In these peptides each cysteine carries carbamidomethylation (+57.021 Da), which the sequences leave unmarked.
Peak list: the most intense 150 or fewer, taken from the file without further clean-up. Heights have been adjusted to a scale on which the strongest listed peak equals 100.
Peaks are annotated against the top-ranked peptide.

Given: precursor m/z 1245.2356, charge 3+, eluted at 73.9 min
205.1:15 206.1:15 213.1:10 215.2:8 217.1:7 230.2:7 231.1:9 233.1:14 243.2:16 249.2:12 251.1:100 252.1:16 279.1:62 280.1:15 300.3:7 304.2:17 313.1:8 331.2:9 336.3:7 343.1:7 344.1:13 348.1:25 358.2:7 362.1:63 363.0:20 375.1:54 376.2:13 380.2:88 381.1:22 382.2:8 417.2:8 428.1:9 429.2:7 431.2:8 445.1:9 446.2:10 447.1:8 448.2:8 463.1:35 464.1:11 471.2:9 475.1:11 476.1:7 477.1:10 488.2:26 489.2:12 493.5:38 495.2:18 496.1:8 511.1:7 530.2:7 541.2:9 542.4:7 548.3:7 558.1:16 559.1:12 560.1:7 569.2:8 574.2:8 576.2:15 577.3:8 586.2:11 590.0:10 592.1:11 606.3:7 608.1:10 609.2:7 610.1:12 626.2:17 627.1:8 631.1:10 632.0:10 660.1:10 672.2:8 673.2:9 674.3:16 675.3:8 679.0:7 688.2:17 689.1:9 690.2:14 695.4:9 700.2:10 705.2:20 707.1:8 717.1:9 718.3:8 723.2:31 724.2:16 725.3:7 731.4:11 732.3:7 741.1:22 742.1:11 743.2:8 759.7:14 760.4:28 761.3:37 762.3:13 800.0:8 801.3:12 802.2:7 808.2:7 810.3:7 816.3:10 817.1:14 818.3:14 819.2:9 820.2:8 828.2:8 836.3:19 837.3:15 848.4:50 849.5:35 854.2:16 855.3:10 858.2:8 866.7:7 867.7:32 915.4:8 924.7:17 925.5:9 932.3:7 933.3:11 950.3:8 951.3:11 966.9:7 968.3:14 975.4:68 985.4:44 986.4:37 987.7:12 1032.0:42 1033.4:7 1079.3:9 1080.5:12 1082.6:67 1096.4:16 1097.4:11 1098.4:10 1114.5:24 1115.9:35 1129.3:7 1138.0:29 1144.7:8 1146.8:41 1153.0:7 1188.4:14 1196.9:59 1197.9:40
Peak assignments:
  304.2 y2
  375.1 y3
  488.2 y4
  674.3 y5
  761.3 y6
  848.4 y7
  985.4 y8
  1114.5 y9
  924.7 y16++
  975.4 y17++
  1032.0 y18++
  1196.9 y21++
  279.1 b2
  380.2 b3
  511.1 b4
  626.2 b5
  741.1 b6
  854.2 b7
  968.3 b8
  1096.4 b9
  358.2 y3-NH3
  471.2 y4-NH3
  362.1 b3-H2O
  608.1 b5-H2O
  723.2 b6-H2O
  836.3 b7-H2O
  950.3 b8-H2O
  951.3 b8-NH3
  251.1 a2
  363.0 b3-H2O 13C
  376.2 y3 13C
  381.1 b3 13C
  627.1 b5 13C
  675.3 y5 13C
  724.2 b6-H2O 13C
  742.1 b6 13C
  762.3 y6 13C
  849.5 y7 13C
  855.3 b7 13C
  1097.4 b9 13C
Peptide: MFTMDDLNQMDTQTLTDTLGSIFEHSSWIAER
How sure: 99%
Alternative assignments: n/a
Molecular formula: C160H245N41O56S3 | Calculated monoisotopic mass: 3732.6746 Da | Error: +2.8 ppm | Intensity explained: 45% | Backbone bonds with an ion: 20 of 31 | Protein: Uric acid degradation bifunctional protein PucL (pucL, O32141) | Position in protein: 1-32 | Organism: Bacillus subtilis | Neutral mass: 3732.685 Da | Residues whose order the peaks leave open: M1-F2, M10-D11, T12-T14, D17-F23, E31-R32

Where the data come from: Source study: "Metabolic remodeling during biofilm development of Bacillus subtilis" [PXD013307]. organism=Bacillus subtilis subsp. subtilis NCIB 3610 = ATCC 6051 = DSM 10. Digestion was done with trypsin. Ion dissociation was performed by HCD. MS2 resolution: low (0.5 m/z tolerance).